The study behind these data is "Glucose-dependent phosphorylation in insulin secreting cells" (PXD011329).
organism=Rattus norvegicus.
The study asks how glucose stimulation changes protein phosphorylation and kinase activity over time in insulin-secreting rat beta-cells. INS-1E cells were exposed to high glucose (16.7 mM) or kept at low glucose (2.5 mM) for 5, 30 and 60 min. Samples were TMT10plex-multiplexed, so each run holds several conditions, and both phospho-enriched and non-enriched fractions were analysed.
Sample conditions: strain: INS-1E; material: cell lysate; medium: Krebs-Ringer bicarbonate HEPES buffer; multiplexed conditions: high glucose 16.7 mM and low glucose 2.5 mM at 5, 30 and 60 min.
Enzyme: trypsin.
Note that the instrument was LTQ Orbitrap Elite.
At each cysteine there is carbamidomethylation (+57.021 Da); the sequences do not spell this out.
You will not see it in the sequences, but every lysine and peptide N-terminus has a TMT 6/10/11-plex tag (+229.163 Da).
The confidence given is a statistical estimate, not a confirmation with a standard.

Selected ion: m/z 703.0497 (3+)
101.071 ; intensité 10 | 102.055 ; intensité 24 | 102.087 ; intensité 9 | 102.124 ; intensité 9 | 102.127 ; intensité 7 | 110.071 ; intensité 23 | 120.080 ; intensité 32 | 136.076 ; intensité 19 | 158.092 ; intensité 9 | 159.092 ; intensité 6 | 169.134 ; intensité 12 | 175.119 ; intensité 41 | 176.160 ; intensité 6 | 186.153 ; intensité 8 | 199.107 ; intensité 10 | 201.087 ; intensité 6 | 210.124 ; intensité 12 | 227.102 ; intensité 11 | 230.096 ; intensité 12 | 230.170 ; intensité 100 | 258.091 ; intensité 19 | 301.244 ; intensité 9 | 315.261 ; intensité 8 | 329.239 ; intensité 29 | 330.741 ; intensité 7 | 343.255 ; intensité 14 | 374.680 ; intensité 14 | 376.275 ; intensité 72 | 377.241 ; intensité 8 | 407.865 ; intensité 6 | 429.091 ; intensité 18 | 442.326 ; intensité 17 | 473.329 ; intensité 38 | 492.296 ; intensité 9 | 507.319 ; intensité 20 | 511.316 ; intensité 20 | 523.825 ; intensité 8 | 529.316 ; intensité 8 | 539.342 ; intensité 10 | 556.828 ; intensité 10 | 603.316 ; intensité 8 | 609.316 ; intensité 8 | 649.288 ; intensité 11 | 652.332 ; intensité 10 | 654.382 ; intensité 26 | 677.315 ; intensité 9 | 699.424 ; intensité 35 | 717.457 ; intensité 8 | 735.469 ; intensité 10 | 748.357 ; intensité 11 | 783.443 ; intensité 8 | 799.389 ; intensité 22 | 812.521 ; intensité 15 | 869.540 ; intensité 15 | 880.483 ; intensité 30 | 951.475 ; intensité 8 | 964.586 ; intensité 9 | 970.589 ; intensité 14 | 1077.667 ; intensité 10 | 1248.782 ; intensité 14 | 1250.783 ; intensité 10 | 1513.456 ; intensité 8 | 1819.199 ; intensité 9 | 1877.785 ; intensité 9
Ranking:
1. VIEQLGTPCPEFMK (99%)
Modifications: only the fixed ones
Elemental formula: C89[13C]8H157N19[15N]2O26S2
Explained intensity: 45%
Bond coverage: 11 of 13
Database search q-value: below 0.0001
What each peak is: 376.28 -> y1, 507.32 -> y2, 654.38 -> y3, 783.44 -> y4, 880.48 -> y5, 329.24 -> b1, 442.33 -> b2, 699.42 -> b4, 812.52 -> b5, 869.54 -> b6, 970.59 -> b7, 301.24 -> a1, 101.07 -> Imm-Q, 102.06 -> Imm-E, 120.08 -> Imm-F, 230.17 -> whole tag